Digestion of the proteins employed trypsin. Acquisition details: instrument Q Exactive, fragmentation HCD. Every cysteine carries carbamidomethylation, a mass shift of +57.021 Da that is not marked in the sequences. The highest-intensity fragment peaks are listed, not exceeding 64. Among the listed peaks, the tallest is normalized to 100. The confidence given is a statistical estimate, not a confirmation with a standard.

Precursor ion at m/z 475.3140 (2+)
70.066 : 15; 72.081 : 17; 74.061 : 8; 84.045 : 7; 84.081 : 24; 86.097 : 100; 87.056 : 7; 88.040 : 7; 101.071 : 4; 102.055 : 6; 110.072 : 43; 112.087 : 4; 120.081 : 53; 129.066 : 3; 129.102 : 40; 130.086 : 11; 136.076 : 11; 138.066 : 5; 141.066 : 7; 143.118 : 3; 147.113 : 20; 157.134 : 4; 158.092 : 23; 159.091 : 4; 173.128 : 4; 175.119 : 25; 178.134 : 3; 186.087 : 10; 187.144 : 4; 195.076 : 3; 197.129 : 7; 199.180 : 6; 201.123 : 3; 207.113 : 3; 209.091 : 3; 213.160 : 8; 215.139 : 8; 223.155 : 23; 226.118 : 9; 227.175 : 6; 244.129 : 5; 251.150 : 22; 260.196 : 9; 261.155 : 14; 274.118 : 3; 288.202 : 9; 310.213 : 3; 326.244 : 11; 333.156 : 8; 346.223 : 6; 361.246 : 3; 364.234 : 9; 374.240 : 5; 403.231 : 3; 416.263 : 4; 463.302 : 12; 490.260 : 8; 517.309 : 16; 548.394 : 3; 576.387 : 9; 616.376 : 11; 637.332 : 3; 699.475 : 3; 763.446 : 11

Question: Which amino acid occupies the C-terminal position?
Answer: Lysine [K].

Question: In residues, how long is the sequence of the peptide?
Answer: Its length is 8 residues.

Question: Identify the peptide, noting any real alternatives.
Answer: HLIVLINK (99%)

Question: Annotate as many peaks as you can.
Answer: 72.081 (imm V) | 84.081 (imm K-NH3) | 86.097 (imm L/I) | 87.056 (imm N) | 110.072 (imm H) | 129.102 (y1-H2O+) | 130.086 (y1-NH3+) | 147.113 (y1+) | 199.180 (int LI-CO) | 213.160 (int IV) | 223.155 (a2+) | 227.175 (int LI) | 244.129 (y2-NH3+) | 251.150 (b2+) | 261.155 (y2+) | 326.244 (int LIV) | 346.223 (b3-H2O+) | 364.234 (b3+) | 374.240 (y3+) | 463.302 (b4+) | 548.394 (a5+) | 576.387 (b5+) | 699.475 (y6+)

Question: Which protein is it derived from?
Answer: Eukaryotic peptide chain release factor GTP-binding subunit ERF3B (GSPT2, Q8IYD1), residues 343 to 350 (other genes whose proteins hold it: 1).

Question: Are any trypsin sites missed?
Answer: No missed sites.